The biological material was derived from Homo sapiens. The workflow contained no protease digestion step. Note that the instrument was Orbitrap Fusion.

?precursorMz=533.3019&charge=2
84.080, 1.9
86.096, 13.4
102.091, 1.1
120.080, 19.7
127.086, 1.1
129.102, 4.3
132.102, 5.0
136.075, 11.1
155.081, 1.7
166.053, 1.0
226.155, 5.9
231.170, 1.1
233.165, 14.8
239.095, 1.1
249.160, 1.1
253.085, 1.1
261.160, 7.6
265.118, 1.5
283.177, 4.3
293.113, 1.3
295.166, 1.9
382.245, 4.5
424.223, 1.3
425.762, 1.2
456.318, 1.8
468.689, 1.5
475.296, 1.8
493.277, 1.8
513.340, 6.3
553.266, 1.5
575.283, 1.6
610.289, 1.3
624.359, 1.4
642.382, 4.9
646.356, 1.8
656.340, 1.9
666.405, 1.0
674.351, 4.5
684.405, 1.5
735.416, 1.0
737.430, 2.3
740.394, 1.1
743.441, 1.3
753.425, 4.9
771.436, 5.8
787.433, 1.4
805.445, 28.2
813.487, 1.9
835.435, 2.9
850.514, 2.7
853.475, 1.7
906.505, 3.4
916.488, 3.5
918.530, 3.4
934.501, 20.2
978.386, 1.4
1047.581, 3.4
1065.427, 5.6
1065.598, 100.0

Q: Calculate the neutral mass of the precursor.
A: With 1.00728 as the proton mass, (m/z − 1.00728) × 2 = 1064.589 Da.

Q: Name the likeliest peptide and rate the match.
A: {"FLYEGPKVI": 0.99}

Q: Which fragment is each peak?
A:
84.08  K-NH3 immonium
86.10  L/I immonium
120.08  F immonium
127.09  internal-GP-CO
132.10  y1
136.08  Y immonium
155.08  internal-GP
226.16  internal-PK
231.17  y2
233.17  a2
261.16  b2
265.12  internal-YE-CO
283.18  internal-GPK
293.11  internal-YE
382.25  internal-GPKV
424.22  b3
456.32  y4
513.34  y5
553.27  b4
610.29  b5
642.38  y6
787.43  y7-H2O
805.45  y7
835.44  b7
906.51  a8
916.49  b8-H2O
918.53  y8
934.50  b8
1065.60  precursor

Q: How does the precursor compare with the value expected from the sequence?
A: theoretical_mz=533.3026; error=-1.3 ppm.